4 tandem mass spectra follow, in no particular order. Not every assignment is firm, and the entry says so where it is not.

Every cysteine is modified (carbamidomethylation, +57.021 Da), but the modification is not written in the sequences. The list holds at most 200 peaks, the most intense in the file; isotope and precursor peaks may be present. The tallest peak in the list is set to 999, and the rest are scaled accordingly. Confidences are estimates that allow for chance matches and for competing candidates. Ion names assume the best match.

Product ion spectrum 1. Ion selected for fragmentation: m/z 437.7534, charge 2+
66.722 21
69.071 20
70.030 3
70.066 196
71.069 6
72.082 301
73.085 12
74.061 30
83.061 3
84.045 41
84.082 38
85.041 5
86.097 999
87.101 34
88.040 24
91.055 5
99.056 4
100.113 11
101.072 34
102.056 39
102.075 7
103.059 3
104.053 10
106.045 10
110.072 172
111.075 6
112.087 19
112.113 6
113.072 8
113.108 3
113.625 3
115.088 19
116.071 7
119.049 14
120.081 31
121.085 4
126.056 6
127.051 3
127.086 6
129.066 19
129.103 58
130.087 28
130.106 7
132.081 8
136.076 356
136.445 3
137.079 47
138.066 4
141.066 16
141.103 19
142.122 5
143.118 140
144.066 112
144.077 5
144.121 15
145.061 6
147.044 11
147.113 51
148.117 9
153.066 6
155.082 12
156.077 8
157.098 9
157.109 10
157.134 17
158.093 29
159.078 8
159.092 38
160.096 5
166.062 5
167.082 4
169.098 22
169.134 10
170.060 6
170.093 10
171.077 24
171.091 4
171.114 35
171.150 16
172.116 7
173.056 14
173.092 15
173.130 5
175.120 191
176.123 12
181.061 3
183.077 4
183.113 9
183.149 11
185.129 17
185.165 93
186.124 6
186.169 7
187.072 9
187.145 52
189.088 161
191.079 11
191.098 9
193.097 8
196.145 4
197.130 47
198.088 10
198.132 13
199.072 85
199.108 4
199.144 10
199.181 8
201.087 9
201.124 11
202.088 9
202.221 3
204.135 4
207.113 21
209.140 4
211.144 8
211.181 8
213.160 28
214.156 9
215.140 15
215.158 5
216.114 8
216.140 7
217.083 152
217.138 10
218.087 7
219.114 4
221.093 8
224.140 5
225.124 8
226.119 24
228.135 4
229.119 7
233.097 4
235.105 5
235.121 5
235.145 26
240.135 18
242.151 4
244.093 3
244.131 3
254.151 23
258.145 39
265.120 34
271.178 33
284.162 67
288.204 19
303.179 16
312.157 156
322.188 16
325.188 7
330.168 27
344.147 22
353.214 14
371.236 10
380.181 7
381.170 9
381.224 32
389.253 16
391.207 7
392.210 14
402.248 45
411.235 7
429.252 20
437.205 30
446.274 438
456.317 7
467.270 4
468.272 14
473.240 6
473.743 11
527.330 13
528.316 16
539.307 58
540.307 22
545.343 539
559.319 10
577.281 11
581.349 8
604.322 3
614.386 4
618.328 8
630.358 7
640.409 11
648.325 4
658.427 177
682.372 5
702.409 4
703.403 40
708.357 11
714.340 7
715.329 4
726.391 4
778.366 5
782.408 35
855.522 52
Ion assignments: immonium V = 72.082, immonium V isotope = 73.085, immonium T = 74.061, immonium L/I = 86.097, immonium L/I isotope = 87.101, a1 = 88.040, immonium R-NH3 = 112.087, int(VG-CO) = 129.103, int(VG-CO) isotope = 130.106, int(GT-H2O) = 141.066, int(VG) = 157.098, y1-H2O = 157.109, y1-NH3 = 158.093, int(GT) = 159.078, y1 = 175.120, y1 isotope = 176.123, int(IV-CO) = 185.165, int(IV-CO) isotope = 186.169, int(TI-CO) = 187.145, a2 = 189.088, int(TI-H2O) = 197.130, int(TI-H2O) isotope = 198.132, b2-H2O = 199.072, int(IV) = 213.160, int(TI) = 215.140, b2 = 217.083, b2 isotope = 218.087, int(VGT-H2O) = 240.135, int(VGT) = 258.145, y2-NH3 = 271.178, y2 = 288.204, b3-H2O = 312.157, b3 = 330.168, y3 = 389.253, y4 = 446.274, y5-H2O = 527.330, y5-NH3 = 528.316, y5 = 545.343, y6 = 658.427
Shortlist:
1. DTIVGTLR	firm, 99%

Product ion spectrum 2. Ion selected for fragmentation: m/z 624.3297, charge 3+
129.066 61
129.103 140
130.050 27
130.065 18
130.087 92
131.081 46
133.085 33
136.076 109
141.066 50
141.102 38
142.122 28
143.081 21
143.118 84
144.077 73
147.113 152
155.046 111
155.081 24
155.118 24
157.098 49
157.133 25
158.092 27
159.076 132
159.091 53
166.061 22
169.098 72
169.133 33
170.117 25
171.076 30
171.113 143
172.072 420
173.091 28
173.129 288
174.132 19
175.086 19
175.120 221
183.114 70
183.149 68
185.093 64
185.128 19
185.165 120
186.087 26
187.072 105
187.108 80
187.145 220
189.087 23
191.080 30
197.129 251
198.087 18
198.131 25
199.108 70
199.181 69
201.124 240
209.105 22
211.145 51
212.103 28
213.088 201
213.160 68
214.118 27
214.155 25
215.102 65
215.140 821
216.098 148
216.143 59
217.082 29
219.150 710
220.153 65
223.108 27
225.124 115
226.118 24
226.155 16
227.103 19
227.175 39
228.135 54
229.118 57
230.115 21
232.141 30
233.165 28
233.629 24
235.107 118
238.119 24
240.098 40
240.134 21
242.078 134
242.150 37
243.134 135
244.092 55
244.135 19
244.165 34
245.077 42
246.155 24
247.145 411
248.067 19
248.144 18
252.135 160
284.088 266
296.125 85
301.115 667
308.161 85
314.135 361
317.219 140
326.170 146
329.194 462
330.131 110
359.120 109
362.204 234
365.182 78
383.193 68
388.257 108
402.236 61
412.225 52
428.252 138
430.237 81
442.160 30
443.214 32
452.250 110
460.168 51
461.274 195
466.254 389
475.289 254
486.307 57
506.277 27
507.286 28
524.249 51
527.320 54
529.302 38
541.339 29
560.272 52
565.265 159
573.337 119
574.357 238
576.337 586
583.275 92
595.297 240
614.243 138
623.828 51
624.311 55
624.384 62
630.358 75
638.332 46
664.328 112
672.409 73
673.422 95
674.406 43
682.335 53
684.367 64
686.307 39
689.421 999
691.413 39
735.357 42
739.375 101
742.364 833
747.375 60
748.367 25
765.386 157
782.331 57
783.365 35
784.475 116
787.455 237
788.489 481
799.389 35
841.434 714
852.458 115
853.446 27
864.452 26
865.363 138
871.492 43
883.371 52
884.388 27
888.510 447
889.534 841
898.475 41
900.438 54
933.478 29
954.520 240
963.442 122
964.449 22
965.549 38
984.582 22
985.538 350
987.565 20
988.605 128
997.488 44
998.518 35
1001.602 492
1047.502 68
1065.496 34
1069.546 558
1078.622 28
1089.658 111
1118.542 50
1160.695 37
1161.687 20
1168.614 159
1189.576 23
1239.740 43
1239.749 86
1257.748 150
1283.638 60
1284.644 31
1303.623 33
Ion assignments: y1-H2O = 129.103, y1-NH3 = 130.087, a2 = 144.077, y1 = 147.113, b2-NH3 = 155.046, b2 = 172.072, int(SAG-H2O) = 198.087, int(SAG) = 216.098, int(AGI) = 242.150, b3-NH3 = 284.088, int(PDT-H2O) = 296.125, b3 = 301.115, int(PDT) = 314.135, y3 = 317.219, y4 = 388.257, y5 = 475.289, y6 = 576.337, int(PDTPAT) = 583.275, b6 = 614.243, y7 = 689.421, b8 = 782.331, y8 = 788.489, b9-H2O = 865.363, y9 = 889.534, y10 = 988.605, b11-H2O = 1065.496, y11 = 1089.658, y12 = 1160.695, y13-H2O = 1239.740, y13 = 1257.748
Shortlist:
1. NGEPDTPATVTVITSAGIK	firm, 99%

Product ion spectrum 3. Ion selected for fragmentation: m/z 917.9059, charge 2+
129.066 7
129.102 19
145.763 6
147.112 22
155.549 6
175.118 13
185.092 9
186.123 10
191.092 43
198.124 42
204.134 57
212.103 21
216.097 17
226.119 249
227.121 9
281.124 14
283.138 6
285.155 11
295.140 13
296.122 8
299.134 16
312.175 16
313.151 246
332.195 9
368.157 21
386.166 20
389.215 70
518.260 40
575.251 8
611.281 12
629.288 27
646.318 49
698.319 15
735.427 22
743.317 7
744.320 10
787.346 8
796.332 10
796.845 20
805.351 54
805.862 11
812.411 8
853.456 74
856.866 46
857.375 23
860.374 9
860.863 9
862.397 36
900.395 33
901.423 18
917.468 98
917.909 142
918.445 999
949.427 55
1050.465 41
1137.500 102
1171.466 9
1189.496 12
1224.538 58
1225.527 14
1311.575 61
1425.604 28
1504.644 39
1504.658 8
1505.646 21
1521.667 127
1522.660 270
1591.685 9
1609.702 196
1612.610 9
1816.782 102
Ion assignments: y1 = 175.118, b7 = 698.319, prec++ = 917.909, y10 = 1137.500
Shortlist:
1. GQDPAQTVVCVM[+15.9949]DADGR	tentative, 60%

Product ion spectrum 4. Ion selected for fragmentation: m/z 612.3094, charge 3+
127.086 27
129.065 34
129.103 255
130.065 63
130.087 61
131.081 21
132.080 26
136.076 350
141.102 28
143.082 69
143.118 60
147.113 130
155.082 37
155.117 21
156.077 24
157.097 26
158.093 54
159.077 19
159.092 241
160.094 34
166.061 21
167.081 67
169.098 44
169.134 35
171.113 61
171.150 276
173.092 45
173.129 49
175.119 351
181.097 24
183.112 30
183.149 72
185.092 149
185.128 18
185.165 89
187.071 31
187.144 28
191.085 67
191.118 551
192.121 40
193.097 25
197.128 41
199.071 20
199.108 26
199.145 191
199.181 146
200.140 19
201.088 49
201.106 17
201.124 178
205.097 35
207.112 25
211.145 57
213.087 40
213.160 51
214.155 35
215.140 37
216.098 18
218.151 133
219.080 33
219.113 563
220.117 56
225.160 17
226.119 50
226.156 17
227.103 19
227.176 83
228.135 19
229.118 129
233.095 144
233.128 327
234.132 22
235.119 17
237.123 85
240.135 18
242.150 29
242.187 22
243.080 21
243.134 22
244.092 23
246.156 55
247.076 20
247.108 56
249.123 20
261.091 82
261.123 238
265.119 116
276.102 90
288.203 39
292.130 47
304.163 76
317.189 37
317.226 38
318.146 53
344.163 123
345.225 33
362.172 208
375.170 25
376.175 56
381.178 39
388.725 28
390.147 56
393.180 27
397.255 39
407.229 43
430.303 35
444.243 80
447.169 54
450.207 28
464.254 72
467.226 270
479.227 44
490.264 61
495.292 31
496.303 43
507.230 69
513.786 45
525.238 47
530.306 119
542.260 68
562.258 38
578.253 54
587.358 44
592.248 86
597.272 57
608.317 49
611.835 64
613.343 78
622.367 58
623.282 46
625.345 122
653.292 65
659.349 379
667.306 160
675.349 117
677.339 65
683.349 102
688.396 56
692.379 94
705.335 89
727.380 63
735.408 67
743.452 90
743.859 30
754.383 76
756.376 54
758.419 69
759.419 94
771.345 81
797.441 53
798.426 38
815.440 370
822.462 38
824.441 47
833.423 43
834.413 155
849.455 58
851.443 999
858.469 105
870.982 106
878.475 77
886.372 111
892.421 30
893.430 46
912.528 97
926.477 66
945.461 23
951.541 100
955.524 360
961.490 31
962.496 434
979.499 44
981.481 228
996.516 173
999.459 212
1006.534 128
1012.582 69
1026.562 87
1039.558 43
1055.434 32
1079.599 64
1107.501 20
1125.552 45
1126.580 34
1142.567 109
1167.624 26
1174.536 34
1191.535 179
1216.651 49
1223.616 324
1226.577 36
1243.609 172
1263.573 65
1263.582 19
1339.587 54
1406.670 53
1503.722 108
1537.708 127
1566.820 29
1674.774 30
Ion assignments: y1-H2O = 129.103, y1-NH3 = 130.087, immonium Y = 136.076, y1 = 147.113, a2 = 191.118, a2 isotope = 192.121, b2-H2O = 201.106, b2 = 219.113, b2 isotope = 220.117, y2-H2O = 242.187, int(PYT-H2O) = 344.163, int(PYT) = 362.172, int(TYQ-H2O) = 375.170, int(TYQ) = 393.180, y3 = 397.255, int(PYTY) = 525.238, int(PENNH) = 592.248, y5-NH3 = 608.317, y5 = 625.345, int(PYTYQ) = 653.292, b6-H2O = 675.349, int(PENNHL) = 705.335, y12-NH3++ = 743.859, y6 = 754.383, y7-H2O = 833.423, y7-NH3 = 834.413, y7 = 851.443, y8-H2O = 961.490, y8 = 979.499, y9-NH3 = 1125.552, y9 = 1142.567, y10-NH3 = 1226.577, y10 = 1243.609, y11 = 1406.670, y12 = 1503.722
Shortlist:
1. AFIPYTYQPENNHLK	firm, 99%

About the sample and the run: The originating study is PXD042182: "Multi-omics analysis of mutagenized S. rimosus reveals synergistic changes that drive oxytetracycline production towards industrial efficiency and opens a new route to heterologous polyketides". Species of origin: Streptomyces rimosus subsp. rimosus. Multi-omics comparison of wild-type Streptomyces rimosus with a classical-mutagenesis oxytetracycline hyperproducer, and a derivative in which the oxytetracycline cluster was deleted, grown in mannitol minimal medium. Label-free proteomes were taken during the oxytetracycline production phase (24 h) in biological triplicates. The runs here are MaxQuant peak-list partitions that each contain spectra from all samples. Peptides were produced with trypsin as the protease. What were the spectra measured on? Q Exactive HF. Where isotope peaks gave a fragment's charge, it was converted to its singly charged m/z.